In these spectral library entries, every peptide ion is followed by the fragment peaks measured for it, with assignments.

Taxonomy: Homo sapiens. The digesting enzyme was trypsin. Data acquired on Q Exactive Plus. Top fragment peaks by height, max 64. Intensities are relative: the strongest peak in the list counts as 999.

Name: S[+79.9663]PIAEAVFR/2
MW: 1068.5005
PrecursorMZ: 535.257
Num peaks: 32
120.080 144 F immonium
130.065 61
136.075 68
139.086 54
152.056 158
167.071 85
175.118 131 y1
181.133 43
183.149 31
199.181 42
225.042 35
227.041 30
229.612 30
239.094 63
252.170 59
269.139 55
280.165 819 b3-H3PO4
299.060 54
305.159 63 y2-NH3
353.354 34
360.687 34
378.140 34 b3
470.313 53
477.762 72
486.271 179 precursor-H3PO4 2+
492.291 142 y4
557.337 58
621.331 224 y5
658.386 192
692.369 999 y6
805.456 153 y7
815.436 148
Confidence: high

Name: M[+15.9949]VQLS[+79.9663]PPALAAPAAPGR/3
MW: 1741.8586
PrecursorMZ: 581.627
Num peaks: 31
120.081 46
131.125 28
136.063 227
136.934 27
141.101 37 internal PA-CO
152.056 977
156.077 36
169.096 45 internal PA
173.129 28
175.119 54 y1
185.164 137
223.647 28
224.494 31
240.133 58 internal AAP
244.164 55
252.172 30
282.179 47 internal PAL
284.663 390 y6 2+
312.164 64 y3-NH3
316.823 34
329.191 163 y3
362.196 42
375.167 34 b3
400.230 66 y4
411.184 63
471.267 155 y5
483.293 130
531.811 204
557.273 74 b5-H3PO4
568.319 999 y6
822.410 315 b8-H3PO4
Confidence: high